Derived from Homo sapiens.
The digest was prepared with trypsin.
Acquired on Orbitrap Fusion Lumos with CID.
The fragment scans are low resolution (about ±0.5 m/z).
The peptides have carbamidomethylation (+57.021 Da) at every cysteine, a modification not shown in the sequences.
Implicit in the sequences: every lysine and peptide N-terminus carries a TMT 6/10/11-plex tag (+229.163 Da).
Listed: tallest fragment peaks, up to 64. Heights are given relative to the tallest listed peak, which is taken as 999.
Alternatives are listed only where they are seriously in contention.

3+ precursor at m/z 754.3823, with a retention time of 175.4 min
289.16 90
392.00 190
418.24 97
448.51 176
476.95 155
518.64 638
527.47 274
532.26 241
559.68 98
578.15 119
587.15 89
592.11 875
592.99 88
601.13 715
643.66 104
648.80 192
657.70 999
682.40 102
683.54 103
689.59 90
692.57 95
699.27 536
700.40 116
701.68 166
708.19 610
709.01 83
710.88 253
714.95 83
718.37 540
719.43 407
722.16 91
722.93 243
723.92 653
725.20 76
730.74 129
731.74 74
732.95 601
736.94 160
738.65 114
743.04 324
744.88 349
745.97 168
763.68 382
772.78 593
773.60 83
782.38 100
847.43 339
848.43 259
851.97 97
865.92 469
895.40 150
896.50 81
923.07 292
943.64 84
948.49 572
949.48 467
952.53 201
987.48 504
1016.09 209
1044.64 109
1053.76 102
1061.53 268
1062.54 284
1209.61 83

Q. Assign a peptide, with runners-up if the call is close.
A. HGVCVLGTFITEWNEGGR 0.99

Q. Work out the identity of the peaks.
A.
| m/z | ion |
|---|---|
| 289.16 | y3 |
| 392.00 | b5++ |
| 418.24 | y4 |
| 448.51 | b6++ |
| 476.95 | b7++ |
| 527.47 | b8++ |
| 532.26 | y5 |
| 601.13 | b9++ |
| 657.70 | b10++ |
| 708.19 | b11++ |
| 718.37 | y6 |
| 763.68 | b12-H2O++ |
| 772.78 | b12++ |
| 782.38 | b5 |
| 847.43 | y7 |
| 865.92 | b13++ |
| 895.40 | b6 |
| 896.50 | b6 13C |
| 948.49 | y8 |
| 952.53 | b7 |
| 987.48 | b15++ |
| 1053.76 | b8 |
| 1061.53 | y9 |

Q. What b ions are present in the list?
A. b5, b6, b7, b8, b9, b10, b11, b12, b13 and b15.

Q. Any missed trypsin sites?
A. Zero.

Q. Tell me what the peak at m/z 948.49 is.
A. m/z 948.49 is y8: the last 8 residues (TEWNEGGR), charge 1+.